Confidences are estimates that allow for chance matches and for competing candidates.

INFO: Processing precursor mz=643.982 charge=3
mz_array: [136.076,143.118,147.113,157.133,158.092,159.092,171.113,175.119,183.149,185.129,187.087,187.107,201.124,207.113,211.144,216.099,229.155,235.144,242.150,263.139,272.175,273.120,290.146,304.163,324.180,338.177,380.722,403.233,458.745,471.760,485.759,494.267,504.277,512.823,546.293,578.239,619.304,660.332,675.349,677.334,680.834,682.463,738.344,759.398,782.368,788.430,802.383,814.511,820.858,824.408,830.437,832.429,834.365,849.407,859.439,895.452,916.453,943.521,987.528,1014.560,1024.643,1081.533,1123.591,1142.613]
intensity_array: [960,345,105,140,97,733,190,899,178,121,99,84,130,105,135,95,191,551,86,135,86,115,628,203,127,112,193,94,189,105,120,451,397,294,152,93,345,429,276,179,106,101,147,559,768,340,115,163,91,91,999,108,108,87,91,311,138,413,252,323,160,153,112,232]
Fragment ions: 175.12 y1 +R, 290.15 y2 +D, 403.23 y3 +I, 504.28 y4 +T, 619.30 y5 +D, 782.37 y6 +Y, 895.45 y7 +L, 1081.53 y8 +W, 216.10 b2 +SQ, 273.12 b3 +G, 849.41 b8, 158.09 y1-17, 136.08 imm Y, 159.09 imm W
Proposed peptide: SQGYQTALWLYDTIDR (prob. 0.99)
Modified residues: none; Calculated mass: 1928.9268 Da; Matched intensity: 36%; Bonds covered: 10 of 15; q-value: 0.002

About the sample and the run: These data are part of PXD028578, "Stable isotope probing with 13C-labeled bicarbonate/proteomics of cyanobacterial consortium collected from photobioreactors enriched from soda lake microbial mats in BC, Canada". The sample was obtained from Phormidium sp. OSCR. The sample: material: cell pellet; treatment: 13C-bicarbonate (2% 13C); setting: stirred photobioreactor, 16:8 h light:dark. The digestion used trypsin. Mass spectrometer: Q Exactive. Fragmentation method: HCD.